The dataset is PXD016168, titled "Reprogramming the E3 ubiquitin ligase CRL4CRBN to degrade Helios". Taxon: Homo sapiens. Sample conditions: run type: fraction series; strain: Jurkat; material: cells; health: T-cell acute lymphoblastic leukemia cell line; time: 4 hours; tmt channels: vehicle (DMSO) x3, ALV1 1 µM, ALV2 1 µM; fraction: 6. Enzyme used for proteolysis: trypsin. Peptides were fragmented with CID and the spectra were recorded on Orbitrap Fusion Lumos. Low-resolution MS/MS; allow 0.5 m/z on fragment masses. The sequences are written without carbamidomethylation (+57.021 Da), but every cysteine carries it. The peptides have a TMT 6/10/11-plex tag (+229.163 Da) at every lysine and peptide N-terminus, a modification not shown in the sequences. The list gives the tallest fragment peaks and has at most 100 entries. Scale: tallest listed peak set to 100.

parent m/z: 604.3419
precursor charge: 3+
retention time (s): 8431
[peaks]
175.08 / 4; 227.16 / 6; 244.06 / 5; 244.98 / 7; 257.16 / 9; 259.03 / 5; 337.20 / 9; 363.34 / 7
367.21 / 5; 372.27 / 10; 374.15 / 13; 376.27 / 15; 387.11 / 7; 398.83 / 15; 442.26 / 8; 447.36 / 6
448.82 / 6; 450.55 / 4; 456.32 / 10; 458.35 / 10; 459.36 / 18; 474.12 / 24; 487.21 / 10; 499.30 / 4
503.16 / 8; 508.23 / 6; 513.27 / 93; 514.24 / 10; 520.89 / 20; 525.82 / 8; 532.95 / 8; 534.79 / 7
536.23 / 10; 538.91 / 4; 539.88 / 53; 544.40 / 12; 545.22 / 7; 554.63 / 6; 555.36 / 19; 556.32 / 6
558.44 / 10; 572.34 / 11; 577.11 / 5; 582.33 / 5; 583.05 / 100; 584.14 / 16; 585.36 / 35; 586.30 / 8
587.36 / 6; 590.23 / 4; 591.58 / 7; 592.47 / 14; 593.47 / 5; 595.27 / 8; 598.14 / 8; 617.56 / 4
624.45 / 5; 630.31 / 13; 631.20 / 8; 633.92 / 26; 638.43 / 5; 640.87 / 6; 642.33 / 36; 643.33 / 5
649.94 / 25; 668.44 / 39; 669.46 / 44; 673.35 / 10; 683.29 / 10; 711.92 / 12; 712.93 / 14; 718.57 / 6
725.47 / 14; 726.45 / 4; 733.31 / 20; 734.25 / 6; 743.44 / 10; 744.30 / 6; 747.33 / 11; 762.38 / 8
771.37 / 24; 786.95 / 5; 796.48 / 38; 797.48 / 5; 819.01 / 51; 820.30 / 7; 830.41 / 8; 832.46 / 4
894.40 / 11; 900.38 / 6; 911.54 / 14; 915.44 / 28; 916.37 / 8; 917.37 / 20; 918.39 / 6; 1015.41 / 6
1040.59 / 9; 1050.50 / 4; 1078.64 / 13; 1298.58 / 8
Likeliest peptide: LVLLGADEEEPQLR
Certainty: near certain
Other possibilities: -
Monoisotopic mass: 1810.0039 Da; Mass error: -0.0 ppm; Cleavages seen: 11 of 13; Protein match: Thiamine-triphosphatase (THTPA, Q9BU02); Protein positions: 130-143; Taxon: Homo sapiens; Precursor neutral mass: 1810.004 Da
Peak labels:
175.08	y1+
513.27	y4+
257.16	y4++
642.33	y5+
771.37	y6+
900.38	y7+
1015.41	y8+
508.23	y8++
572.34	y10++
442.26	b2+
555.36	b3+
668.44	b4+
725.47	b5+
796.48	b6+
911.54	b7+
456.32	b7++
1040.59	b8+
520.89	b8++
585.36	b9++
1298.58	b10+
649.94	b10++
762.38	b12++
819.01	b13++
447.36	b7-H2O++
640.87	b10-H2O++
514.24	y4+ 13C
556.32	b3+ 13C
643.33	y5+ 13C
726.45	b5+ 13C
797.48	b6+ 13C